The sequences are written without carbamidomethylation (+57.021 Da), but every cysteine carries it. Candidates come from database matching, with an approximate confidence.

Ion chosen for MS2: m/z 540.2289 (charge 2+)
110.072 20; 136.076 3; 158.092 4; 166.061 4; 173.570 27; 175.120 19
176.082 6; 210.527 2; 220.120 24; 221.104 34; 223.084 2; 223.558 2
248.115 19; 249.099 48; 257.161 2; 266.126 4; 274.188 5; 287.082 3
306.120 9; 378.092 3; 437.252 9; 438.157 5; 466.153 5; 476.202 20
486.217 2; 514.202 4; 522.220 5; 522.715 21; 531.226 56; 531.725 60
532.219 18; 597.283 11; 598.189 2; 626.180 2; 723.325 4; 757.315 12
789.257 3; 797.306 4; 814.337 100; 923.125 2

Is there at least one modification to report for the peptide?
No, none to report.

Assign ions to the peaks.
175.12 = y(1)+ +R, 274.19 = y(2)+ +V, 437.25 = y(3)+ +Y, 597.28 = y(4)+ +C, 757.32 = y(5)+ +C, 814.34 = y(6)+ +G, 476.20 = y(7)++ +H, 266.13 = b(2)+ +QH, 158.09 = y(1)-NH3+, 257.16 = y(2)-NH3+, 797.31 = y(6)-NH3+, 248.12 = b(2)-H2O+, 249.10 = b(2)-NH3+, 306.12 = b(3)-NH3+, 466.15 = b(4)-NH3+, 626.18 = b(5)-NH3+, 531.23 = p-H2O++, 378.09 = GCC internal, 110.07 = imm. H, 136.08 = imm. Y, 531.73 = p-H2O++ isotope, 532.22 = p-H2O++ 2nd isotope

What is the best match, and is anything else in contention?
QHGCCYVR
Probability: 0.99
Also possible: -

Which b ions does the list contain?
b2.

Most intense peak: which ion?
m/z 814.337, ion y(6)+, the last 6 residues (GCCYVR), charge 1+.

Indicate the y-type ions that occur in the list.
y1, y2, y3, y4, y5, y6 and y7.

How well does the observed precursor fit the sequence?
The error is -0.4 ppm, given a calculated m/z of 540.2291.